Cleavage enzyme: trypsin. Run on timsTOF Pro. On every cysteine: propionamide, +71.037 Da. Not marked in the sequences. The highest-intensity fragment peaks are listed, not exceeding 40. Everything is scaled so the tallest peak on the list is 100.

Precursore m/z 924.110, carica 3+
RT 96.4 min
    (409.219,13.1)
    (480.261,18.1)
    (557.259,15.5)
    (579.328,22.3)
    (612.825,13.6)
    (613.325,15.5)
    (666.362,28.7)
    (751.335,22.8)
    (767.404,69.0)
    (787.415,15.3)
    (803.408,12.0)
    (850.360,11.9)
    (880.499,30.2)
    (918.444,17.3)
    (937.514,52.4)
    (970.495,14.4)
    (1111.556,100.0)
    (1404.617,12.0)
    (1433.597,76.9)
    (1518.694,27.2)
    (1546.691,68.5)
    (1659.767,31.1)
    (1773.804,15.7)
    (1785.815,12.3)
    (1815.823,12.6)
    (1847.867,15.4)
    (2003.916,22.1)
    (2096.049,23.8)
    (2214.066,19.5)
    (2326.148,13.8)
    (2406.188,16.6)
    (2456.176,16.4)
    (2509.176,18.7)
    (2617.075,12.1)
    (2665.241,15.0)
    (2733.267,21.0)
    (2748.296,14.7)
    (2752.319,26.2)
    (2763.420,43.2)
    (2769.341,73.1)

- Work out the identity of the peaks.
  409.219: y3 +FSR, 480.261: y4 +A, 579.328: y5 +V, 666.362: y6 +S, 767.404: y7 +T, 880.499: y8 +I, 937.514: y9 +G, 1111.556: y10 +C, 612.825: y11^2 +I, 2214.066: y19, 2456.176: y21 +EL, 557.259: b5, 1433.597: b12, 1546.691: b13 +I, 1659.767: b14 +I, 2003.916: b17 +CGI, 2509.176: b22, 1815.823: b15-H2O, 1518.694: a13, 918.444: p-NH3^3, 613.325: y11^2 13C

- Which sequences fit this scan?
  ADQELLM(ox)YSHDNIICGITSVAFSR, firm, 99%

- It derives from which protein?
  Guanine nucleotide-binding protein G(I)/G(S)/G(T) subunit beta-2 (GNB2, P62879), residues 257 to 280.

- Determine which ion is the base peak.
  The signal at m/z 1111.556 corresponds to y10, namely the last 10 residues (CGITSVAFSR), charge 1+.